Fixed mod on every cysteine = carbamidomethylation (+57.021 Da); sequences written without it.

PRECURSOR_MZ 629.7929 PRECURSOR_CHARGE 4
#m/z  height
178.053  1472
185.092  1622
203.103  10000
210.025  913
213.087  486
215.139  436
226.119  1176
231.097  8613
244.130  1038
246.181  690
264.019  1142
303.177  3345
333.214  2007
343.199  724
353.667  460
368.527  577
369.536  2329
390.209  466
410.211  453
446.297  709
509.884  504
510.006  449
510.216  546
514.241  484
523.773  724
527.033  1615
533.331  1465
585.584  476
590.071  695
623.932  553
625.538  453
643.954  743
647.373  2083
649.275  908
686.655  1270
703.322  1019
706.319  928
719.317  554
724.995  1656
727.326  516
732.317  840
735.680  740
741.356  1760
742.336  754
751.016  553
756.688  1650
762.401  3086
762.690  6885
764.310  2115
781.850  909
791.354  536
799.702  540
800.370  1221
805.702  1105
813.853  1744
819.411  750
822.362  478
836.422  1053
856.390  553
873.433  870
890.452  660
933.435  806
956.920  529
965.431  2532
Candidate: TEIDKPSQM[Oxidation]QVTDVQDNSISVK and a calcium ion in place of two protons (+37.947 Da), position not fixed by the fragments
Probability correct: 80%
Competing matches: TEIDKP[Oxidation]SQMQVTDVQDNSISVK, carrying a calcium ion in place of two protons (+37.947 Da) at an undetermined site, probability 10%
The fragments leave the site open.
Taxon: Homo sapiens | Neutral mass: 2515.142 Da
Matched peaks, assuming the first: 246.18 y(2) +VK, 333.21 y(3) +S, 446.30 y(4) +I, 533.33 y(5) +S, 647.37 y(6) +N, 762.40 y(7) +D, 890.45 y(8) +Q, 965.43 y(17)^2, 686.66 y(18)^3 +K, 725.00 y(19)^3 +D, 762.69 y(20)^3 +I, 805.70 y(21)^3 +E, 231.10 b(2) +TE, 764.31 b(13)^2, 813.85 b(14)^2 +V, 215.14 y(4)-17^2, 873.43 y(8)-17, 727.33 y(13)-17^2, 933.44 y(17)-64^2, 956.92 y(17)-17^2, 213.09 b(2)-18, 203.10 a(2), 625.54 parent-17^4, 185.09 internal PS, 244.13 internal DK

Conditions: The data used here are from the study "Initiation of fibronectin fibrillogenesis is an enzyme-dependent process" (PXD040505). Organism: Homo sapiens. The protease here was trypsin. Note that fragmentation was by HCD.